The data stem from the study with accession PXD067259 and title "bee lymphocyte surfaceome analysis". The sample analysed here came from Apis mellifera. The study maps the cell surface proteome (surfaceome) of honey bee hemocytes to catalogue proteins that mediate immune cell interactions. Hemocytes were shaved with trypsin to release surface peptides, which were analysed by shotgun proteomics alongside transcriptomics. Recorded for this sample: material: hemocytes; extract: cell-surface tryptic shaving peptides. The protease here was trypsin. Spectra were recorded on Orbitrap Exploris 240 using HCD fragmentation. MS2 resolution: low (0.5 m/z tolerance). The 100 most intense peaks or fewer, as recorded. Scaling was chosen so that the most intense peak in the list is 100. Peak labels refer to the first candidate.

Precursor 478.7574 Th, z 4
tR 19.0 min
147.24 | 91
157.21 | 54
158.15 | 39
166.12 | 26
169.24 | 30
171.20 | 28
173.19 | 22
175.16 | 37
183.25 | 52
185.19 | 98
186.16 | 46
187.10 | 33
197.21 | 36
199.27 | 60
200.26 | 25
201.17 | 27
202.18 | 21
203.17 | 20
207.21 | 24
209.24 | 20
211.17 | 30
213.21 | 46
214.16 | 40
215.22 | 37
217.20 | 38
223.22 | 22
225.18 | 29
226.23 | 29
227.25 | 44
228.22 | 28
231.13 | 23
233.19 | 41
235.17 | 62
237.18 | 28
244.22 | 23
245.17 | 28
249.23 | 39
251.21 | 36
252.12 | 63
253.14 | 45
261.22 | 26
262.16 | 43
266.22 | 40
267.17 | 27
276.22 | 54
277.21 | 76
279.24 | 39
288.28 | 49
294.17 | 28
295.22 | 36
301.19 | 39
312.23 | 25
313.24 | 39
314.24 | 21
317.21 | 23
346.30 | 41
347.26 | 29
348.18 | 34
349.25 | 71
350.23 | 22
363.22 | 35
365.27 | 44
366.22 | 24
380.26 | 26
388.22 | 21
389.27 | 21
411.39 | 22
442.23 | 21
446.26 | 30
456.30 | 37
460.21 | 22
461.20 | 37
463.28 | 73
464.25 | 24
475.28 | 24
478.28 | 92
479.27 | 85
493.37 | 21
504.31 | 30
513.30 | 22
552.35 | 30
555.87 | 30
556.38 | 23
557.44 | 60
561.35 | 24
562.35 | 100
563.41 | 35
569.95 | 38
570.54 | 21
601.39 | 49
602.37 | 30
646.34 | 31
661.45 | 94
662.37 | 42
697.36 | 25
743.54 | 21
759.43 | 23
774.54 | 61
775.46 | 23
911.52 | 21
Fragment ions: 147.24 y1; 183.25 b3++; 244.22 y2-H2O; 245.17 y2-NH3; 262.16 y2; 349.25 y3; 350.23 y3 isotope; 365.27 b3; 446.26 y4-NH3; 456.30 y8++; 463.28 y4; 464.25 y4 isotope; 493.37 b4; 562.35 y5; 563.41 y5 isotope; 569.95 b9++; 661.45 y6; 662.37 y6 isotope; 774.54 y7; 775.46 y7 isotope; 911.52 y8
Peptide matches: {"LNHKPFTYHIVVNSDK": 0.99}
Modified residues: none
Formula: C88H134N24O24
Calculated monoisotopic mass: 1911.0003 Da
Mass error: +0.1 ppm
Matched intensity: 26%
Protein: Hexamerin 70b (Hex70b, Q6J4Q1)
Neutral mass: 1911.000 Da